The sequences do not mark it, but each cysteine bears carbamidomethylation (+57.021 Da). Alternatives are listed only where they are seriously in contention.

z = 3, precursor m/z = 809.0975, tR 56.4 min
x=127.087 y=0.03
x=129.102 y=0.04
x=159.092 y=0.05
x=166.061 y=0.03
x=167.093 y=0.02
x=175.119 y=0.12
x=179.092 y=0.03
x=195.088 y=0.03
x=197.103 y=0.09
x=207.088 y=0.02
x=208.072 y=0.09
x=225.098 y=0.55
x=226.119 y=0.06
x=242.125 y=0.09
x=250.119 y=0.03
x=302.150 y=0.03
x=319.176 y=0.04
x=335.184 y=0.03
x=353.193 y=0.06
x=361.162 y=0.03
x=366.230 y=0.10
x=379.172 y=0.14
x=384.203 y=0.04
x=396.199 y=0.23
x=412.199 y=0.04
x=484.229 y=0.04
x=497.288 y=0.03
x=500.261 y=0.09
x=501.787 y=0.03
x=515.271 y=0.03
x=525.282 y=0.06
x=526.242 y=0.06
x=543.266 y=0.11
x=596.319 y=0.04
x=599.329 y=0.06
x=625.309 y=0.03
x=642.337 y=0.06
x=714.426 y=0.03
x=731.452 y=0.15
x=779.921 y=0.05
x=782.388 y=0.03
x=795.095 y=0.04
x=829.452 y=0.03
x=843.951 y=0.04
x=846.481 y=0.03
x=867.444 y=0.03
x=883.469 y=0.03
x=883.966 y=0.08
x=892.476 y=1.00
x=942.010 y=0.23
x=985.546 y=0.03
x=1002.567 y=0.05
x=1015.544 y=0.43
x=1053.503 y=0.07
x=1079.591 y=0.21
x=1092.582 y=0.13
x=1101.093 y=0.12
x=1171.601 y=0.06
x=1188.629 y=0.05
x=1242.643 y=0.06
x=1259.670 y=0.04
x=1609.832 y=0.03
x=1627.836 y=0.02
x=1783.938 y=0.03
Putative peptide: SHK[+43.0058]FVPGAWLAGEGVDVTSLRR (likely); or [+43.0058]-SHKFVPGAWLAGEGVDVTSLRR (long shot)
The fragments leave the site open.
Protein: Perforin-1 (PRF1, P14222)
Organism: Homo sapiens
Labelled peaks (first sequence):
x=127.087 y=0.03 [?]
x=129.102 y=0.04 [?]
x=159.092 y=0.05 [Imm-W]
x=166.061 y=0.03 [?]
x=167.093 y=0.02 [?]
x=175.119 y=0.12 [y1]
x=179.092 y=0.03 [?]
x=195.088 y=0.03 [?]
x=197.103 y=0.09 [a2]
x=207.088 y=0.02 [b2-H2O]
x=208.072 y=0.09 [?]
x=225.098 y=0.55 [b2]
x=226.119 y=0.06 [PGA internal]
x=242.125 y=0.09 [?]
x=250.119 y=0.03 [?]
x=302.150 y=0.03 [?]
x=319.176 y=0.04 [K[+43.0058]F internal]
x=335.184 y=0.03 [?]
x=353.193 y=0.06 [?]
x=361.162 y=0.03 [?]
x=366.230 y=0.10 [y6++]
x=379.172 y=0.14 [b3-NH3]
x=384.203 y=0.04 [?]
x=396.199 y=0.23 [b3]
x=412.199 y=0.04 [PGAW internal]
x=484.229 y=0.04 [?]
x=497.288 y=0.03 [?]
x=500.261 y=0.09 [?]
x=501.787 y=0.03 [y9++]
x=515.271 y=0.03 [a4]
x=525.282 y=0.06 [PGAWL internal]
x=526.242 y=0.06 [b4-NH3]
x=543.266 y=0.11 [b4]
x=596.319 y=0.04 [PGAWLA internal]
x=599.329 y=0.06 [?]
x=625.309 y=0.03 [b5-NH3]
x=642.337 y=0.06 [b5]
x=714.426 y=0.03 [y6-NH3]
x=731.452 y=0.15 [y6]
x=779.921 y=0.05 [y14++]
x=782.388 y=0.03 [?]
x=795.095 y=0.04 [?]
x=829.452 y=0.03 [y7-NH3]
x=843.951 y=0.04 [y16++]
x=846.481 y=0.03 [y7]
x=867.444 y=0.03 [b8]
x=883.469 y=0.03 [y17-H2O++]
x=883.966 y=0.08 [y17-NH3++]
x=892.476 y=1.00 [y17++]
x=942.010 y=0.23 [y18++]
x=985.546 y=0.03 [y9-NH3]
x=1002.567 y=0.05 [y9]
x=1015.544 y=0.43 [y19++]
x=1053.503 y=0.07 [?]
x=1079.591 y=0.21 [?]
x=1092.582 y=0.13 [y20-NH3++]
x=1101.093 y=0.12 [y20++]
x=1171.601 y=0.06 [y11-NH3]
x=1188.629 y=0.05 [y11]
x=1242.643 y=0.06 [y12-NH3]
x=1259.670 y=0.04 [y12]
x=1609.832 y=0.03 [?]
x=1627.836 y=0.02 [?]
x=1783.938 y=0.03 [y17]

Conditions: Species sampled: Homo sapiens. The sample: clinical group: histologically normal; time: adult; material: natural killer cells; extract: basic reversed-phase peptide fractionation; method: basic reversed-phase fractionation, LTQ Orbitrap Elite; fraction: 26. Digestion of the proteins employed trypsin. Fragmentation method: HCD.